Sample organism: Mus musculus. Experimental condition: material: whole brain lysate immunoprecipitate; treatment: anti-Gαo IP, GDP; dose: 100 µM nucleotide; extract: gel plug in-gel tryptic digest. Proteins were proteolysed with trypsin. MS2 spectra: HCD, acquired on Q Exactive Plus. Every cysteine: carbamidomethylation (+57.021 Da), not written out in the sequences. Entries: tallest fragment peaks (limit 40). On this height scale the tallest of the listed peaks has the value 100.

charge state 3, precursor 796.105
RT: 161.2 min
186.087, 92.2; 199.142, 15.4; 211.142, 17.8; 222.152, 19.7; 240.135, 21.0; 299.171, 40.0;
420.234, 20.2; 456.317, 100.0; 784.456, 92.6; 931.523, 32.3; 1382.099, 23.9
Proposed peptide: GQLISSPTFTAPAALFGEAAPLVK
Certainty: 0.60
What each peak is: 456.317 y4 | 784.456 y8 | 186.087 b2 | 299.171 b3 | 931.523 y9 | 240.135 int APA | 211.142 int PL